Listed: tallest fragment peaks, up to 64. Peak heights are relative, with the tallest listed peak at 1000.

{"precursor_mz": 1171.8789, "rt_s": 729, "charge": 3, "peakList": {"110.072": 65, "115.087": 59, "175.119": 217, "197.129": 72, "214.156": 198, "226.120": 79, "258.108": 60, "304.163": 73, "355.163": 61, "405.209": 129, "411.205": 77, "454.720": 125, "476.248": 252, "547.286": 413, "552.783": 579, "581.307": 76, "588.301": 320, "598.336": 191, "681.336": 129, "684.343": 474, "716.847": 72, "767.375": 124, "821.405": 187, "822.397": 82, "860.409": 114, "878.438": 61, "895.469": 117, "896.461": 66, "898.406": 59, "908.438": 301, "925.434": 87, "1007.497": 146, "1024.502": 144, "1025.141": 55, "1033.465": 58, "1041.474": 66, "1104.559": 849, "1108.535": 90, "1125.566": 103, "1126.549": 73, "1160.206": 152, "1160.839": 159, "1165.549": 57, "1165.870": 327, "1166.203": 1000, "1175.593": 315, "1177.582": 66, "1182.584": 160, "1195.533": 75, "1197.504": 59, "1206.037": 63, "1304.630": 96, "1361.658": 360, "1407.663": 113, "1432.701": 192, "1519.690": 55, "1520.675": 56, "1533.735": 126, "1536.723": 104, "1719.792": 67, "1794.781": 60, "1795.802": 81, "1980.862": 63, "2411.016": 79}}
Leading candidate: QIAERPAEETGPQEEEGETAGEAPVSHHAATER 0.99
Mass error: +3.1 ppm; Explained intensity: 87%
Explained peaks: 110.07 -> imm H, 175.12 -> y1, 197.13 -> int(PV), 214.16 -> a2, 226.12 -> int(PQ), 258.11 -> int(QE), 304.16 -> y2, 355.16 -> int(PQE), 405.21 -> y3, 411.21 -> y7++, 454.72 -> y8++, 476.25 -> y4, 547.29 -> y5, 552.78 -> y10++, 581.31 -> b5-NH3, 588.30 -> y11++, 598.34 -> b5, 681.34 -> y13++, 684.34 -> y6, 716.85 -> y14++, 767.38 -> y15++, 821.41 -> y7, 860.41 -> y17++, 878.44 -> b8-NH3, 895.47 -> b8, 908.44 -> y8, 1007.50 -> y9, 1024.50 -> b9, 1041.47 -> b19++, 1104.56 -> y10, 1108.54 -> b10-NH3, 1125.57 -> b10, 1165.55 -> b11-NH3, 1165.87 -> precursor-H2O+++, 1166.20 -> precursor-NH3+++, 1175.59 -> y11, 1182.58 -> b11, 1304.63 -> y12, 1361.66 -> y13, 1407.66 -> b13, 1432.70 -> y14, 1519.69 -> b29++, 1533.74 -> y15, 1536.72 -> b14, 1719.79 -> y17, 1980.86 -> b18

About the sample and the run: Digestion enzyme: trypsin. What were the spectra measured on? Q Exactive Plus.